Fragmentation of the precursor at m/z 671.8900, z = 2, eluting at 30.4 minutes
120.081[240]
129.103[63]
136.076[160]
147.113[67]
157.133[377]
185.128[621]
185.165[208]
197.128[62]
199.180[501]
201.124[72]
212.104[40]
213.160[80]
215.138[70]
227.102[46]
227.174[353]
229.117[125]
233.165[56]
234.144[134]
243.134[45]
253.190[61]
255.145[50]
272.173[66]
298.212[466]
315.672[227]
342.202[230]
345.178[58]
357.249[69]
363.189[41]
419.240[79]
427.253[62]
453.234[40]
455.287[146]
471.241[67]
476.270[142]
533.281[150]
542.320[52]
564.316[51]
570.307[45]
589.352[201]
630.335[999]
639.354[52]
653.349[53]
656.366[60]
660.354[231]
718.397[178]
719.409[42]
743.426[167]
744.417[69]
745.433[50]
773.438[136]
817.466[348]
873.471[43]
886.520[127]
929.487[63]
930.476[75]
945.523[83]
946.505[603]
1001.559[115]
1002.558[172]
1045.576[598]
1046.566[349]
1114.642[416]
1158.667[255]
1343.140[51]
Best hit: ALLVEVQ(deam)LLESK
Probability correct: 0.90
Elemental formula: C61H107N13O20; Theoretical neutral mass: 1341.7755 Da; Bond coverage: 10 of 11; Protein: 26S proteasome non-ATPase regulatory subunit 11 (PSMD11, O00231); Protein's organism: Homo sapiens; Measured neutral mass: 1341.765 Da; Residues the ladder does not order: A1-L2
Labelled peaks: b2 (185.13), y8 (946.51), y9 (1045.58), b3 (298.21), a2 (157.13), y7 (817.47), y10 (1158.67), int. LVE (342.20), y5 (589.35), y6 (718.40), int. LLVE (455.29), y4 (476.27), y2 (234.14), y1 (147.11), int. EVQ(deam)L (471.24), y1-H2O (129.10), y8-NH3 (929.49), y3-H2O (345.18), y3 (363.19)

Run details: The biological source of the sample is Homo sapiens. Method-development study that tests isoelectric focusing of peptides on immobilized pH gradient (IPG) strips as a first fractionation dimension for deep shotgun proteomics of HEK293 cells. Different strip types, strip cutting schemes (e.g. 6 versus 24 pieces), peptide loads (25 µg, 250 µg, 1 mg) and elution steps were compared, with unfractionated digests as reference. The sample: run type: fraction series; strain: HEK293; material: cells; fraction: 09. Proteins were cut into peptides with trypsin. Note that fragmentation was by HCD.